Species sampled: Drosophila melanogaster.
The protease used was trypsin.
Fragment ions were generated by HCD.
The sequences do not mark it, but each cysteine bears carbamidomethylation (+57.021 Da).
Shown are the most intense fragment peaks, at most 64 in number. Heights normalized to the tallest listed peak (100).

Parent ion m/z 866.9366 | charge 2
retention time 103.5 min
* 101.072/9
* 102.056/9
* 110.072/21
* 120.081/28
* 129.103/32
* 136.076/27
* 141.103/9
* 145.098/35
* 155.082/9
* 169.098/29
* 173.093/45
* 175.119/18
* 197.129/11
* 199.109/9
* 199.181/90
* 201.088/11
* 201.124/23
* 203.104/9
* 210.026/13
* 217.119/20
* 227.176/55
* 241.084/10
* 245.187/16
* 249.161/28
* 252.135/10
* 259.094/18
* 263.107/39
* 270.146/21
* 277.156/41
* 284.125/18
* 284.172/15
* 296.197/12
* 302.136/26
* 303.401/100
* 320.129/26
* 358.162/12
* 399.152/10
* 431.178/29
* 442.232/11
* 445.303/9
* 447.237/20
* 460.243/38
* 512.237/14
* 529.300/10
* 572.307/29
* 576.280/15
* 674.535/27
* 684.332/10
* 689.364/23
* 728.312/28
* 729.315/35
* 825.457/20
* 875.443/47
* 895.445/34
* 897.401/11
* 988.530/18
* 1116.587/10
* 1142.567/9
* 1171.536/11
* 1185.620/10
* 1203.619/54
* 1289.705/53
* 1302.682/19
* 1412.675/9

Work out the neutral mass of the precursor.
From (m/z − 1.00728) × 2 we get 1731.859 Da.

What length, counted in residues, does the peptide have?
It contains 14 residues.

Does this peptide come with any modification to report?
None to report.

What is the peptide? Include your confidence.
TAEEVSQIWLEYHK
Conf.: high

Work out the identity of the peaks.
y_2	284.17
y_3	447.24
y_4	576.28
y_5	689.36
y_6	875.44
y_7	988.53
y_8	1116.59
y_9	1203.62
y_10	1302.68
b_2	173.09
b_3	302.14
b_4	431.18
y_1-H2O	129.10
b_2-H2O	155.08
b_3-H2O	284.13
b_5-H2O	512.24
b_7-NH3	728.31
a_2	145.10
internal EEV	358.16
immonium Q	101.07
immonium E	102.06
immonium H	110.07
immonium Y	136.08

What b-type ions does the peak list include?
b2, b3 and b4.

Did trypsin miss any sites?
Missed sites: 0.

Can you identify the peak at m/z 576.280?
m/z: 576.280 | Ion: y_4 | Description: the last 4 residues (EYHK), charge 1+

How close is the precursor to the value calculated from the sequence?
Error in ppm: +6.8 (calculated m/z 866.9307).